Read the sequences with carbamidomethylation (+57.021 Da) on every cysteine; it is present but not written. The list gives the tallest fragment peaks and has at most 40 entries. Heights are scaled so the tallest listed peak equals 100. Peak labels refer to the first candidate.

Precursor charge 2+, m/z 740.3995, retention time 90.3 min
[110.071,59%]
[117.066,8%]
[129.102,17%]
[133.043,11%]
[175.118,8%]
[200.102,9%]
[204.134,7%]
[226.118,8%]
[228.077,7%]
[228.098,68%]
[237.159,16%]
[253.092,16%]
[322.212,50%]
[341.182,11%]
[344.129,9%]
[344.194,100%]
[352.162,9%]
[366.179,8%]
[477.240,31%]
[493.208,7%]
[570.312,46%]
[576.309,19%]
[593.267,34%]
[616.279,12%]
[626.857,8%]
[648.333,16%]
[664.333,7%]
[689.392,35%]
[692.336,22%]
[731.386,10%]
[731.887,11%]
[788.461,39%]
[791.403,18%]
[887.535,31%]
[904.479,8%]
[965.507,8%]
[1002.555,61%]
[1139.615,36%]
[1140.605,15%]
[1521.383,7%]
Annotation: 228.098 [b2], 1002.555 [y10], 110.071 [immonium H], 570.312 [y11^2], 788.461 [y8], 1139.615 [y11], 689.392 [y7], 593.267 [b5], 477.240 [y5], 887.535 [y9], 692.336 [b6], 576.309 [y6], 791.403 [b7], 253.092 [int. HD], 341.182 [b3], 731.887 [precursor-NH3^2], 731.386 [precursor-H2O^2], 200.102 [a2], 352.162 [int. HDV], 175.118 [y1], 626.857 [y12^2], 366.179 [int. IHD], 904.479 [b8]
Assignment: [Formyl]-AQIHDVVLVGGSTR
Estimated confidence: 70%
Alternative assignments: other (confidence 30%)

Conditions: Species sampled: Homo sapiens. The peptides come from proteins digested with trypsin. Spectra were acquired by HCD fragmentation; the instrument was Q Exactive.